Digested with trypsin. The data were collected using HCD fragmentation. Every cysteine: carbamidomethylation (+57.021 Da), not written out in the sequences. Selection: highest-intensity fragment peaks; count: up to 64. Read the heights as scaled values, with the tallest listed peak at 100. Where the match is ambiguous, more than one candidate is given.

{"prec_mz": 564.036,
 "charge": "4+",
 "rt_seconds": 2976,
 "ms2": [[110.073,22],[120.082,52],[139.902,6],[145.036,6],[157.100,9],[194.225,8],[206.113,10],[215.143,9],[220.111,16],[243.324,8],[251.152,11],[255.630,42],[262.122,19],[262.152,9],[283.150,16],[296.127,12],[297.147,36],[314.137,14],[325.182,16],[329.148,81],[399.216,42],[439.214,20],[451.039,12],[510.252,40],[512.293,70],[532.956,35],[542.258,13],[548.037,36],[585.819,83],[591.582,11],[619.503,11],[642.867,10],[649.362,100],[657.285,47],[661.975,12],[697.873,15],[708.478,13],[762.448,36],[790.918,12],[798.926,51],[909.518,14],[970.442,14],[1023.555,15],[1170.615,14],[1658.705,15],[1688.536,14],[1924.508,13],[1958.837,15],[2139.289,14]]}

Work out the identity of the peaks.
110.073 imm(H); 120.082 imm(F); 220.111 b4^2+; 251.152 LH internal; 255.630 b5^2+; 262.122 FN internal; 262.152 y2; 296.127 PSE-H2O internal; 314.137 PSE internal; 325.182 y5^2+; 329.148 b6^2+; 399.216 y3; 439.214 b4; 510.252 b5; 512.293 y4; 532.956 y13^3+; 542.258 b10^2+; 548.037 precursor-CH4SO^4+; 585.819 y9^2+; 649.362 y5; 657.285 b6; 697.873 y11-H2O^2+; 762.448 y6; 798.926 y13^2+; 909.518 y7; 1023.555 y8; 1170.615 y9

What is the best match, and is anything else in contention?
PGFHAM[Oxidation]PSEIFNFLHLHSR [99%]

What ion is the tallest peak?
Ion: y5. m/z: 649.362. Corresponds to the last 5 residues (HLHSR), charge 1+.

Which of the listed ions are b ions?
b4, b5, b6 and b10.

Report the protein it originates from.
Alpha-2,8-sialyltransferase 8E (ST8SIA5, O15466), residues 345 to 363.

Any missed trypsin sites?
Missed sites: 0.